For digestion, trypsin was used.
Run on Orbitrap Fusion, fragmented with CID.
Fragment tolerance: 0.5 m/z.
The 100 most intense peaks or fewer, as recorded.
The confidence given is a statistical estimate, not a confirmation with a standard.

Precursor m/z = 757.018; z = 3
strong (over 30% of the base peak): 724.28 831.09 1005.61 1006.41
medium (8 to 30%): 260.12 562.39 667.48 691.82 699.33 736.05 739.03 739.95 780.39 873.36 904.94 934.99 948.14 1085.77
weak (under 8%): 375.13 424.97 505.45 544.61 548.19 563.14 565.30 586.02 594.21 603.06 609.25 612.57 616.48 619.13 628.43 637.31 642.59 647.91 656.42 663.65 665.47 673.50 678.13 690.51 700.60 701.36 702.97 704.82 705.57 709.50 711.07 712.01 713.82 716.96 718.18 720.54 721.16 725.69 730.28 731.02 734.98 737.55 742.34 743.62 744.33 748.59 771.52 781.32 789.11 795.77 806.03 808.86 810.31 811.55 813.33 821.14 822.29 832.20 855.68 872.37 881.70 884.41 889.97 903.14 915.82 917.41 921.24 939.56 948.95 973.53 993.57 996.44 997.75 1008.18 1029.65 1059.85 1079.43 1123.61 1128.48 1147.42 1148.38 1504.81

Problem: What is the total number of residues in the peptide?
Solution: The peptide has 20 residues.

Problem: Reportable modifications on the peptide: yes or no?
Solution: Yes. On the peptide: carbamidomethylation on C2, oxidation on M5 and carbamidomethylation on C7.

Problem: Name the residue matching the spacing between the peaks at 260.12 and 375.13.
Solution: The separation is 115.01, consistent with aspartate (D) at residue mass 115.03.

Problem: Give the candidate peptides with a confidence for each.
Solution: VC[+57.0215]DSM[+15.9949]TC[+57.0215]YIGGHEDVLGAIR
Conf.: 0.99
Not ruled out: n/a

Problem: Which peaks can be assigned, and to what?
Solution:
  260.12 b_2
  375.13 b_3
  562.39 y_11^2+
  609.25 b_5
  628.43 y_6
  691.82 y_13-NH3^2+ or y_13-H2O^2+
  699.33 b_12^2+
  724.28 y_19^3+
  780.39 y_14^2+
  831.09 y_15^2+
  872.37 y_8
  948.14 y_17^2+
  1005.61 y_18^2+
  1085.77 y_19^2+
  1123.61 y_11